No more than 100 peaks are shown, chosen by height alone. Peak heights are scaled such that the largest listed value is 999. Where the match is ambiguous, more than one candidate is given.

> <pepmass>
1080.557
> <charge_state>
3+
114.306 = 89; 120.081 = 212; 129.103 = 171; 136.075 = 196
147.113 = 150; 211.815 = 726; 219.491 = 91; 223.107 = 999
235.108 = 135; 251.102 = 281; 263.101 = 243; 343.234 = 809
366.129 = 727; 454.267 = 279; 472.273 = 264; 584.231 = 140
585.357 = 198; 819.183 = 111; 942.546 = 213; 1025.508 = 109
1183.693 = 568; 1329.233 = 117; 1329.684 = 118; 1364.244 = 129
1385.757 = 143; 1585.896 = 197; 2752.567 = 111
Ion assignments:
ion	m/z
y1	147.113
y3	343.234
y4	472.273
y5	585.357
y8	942.546
y11	1183.693
y15	1585.896
y26++	1364.244
b2	251.102
b3	366.129
b5	584.231
y1-H2O	129.103
y4-H2O	454.267
a2	223.107
int. DF-CO	235.108
int. DF	263.101
F immonium	120.081
Y immonium	136.075
Match: SYDFAQSVATDEVLKSDTVGAITE[+14.0157]ILEPVK
Chance of being right: 40%
Other contenders: something unlisted (prob. 60%)
Measured neutral mass: 3238.649 Da

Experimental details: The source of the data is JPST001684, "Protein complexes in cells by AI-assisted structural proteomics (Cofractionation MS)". Organism: Bacillus subtilis subsp. subtilis str. 168. Sample details: strain: 168. Digestion was done with trypsin. Instrument for these spectra: Q Exactive.